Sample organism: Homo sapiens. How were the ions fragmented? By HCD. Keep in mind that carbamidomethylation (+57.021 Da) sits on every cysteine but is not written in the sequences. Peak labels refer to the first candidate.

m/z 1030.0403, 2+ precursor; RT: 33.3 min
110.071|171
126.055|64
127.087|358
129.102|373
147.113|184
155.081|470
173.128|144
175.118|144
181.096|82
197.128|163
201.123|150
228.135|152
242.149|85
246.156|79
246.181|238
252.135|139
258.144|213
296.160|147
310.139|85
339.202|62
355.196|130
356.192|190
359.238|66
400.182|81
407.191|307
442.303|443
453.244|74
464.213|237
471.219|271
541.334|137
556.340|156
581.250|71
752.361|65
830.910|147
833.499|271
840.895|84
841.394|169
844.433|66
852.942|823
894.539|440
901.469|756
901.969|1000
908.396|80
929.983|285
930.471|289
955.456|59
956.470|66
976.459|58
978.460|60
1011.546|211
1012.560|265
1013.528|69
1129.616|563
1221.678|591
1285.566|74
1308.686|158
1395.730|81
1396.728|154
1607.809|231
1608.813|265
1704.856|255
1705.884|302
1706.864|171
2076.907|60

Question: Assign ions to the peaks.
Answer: 147.113 [y1], 246.181 [y2], 442.303 [y4], 556.340 [y5], 894.539 [y8], 1221.678 [y11], 1395.730 [y13], 1607.809 [y15], 852.942 [y16++], 901.469 [y17++], 929.983 [y18++], 201.123 [b2], 258.144 [b3], 355.196 [b4], 129.102 [y1-H2O], 844.433 [y16-NH3++], 173.128 [a2], 252.135 [internal GPP], 310.139 [internal PPD], 339.202 [internal PIQ], 356.192 [internal IQN], 407.191 [internal PPPD], 453.244 [internal PIQN], 581.250 [internal PPPDSS], 901.969 [y17++ isotope], 1608.813 [y15 isotope]

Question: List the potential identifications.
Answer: SLGPPPDSSPETPIQNPVVK - confident, 99%

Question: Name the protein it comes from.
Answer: Serine/threonine-protein phosphatase 6 regulatory subunit 1 (PPP6R1, Q9UPN7), residues 412 to 431.

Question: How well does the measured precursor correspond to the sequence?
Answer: We calculate m/z 1030.0389, so the error is +1.3 ppm.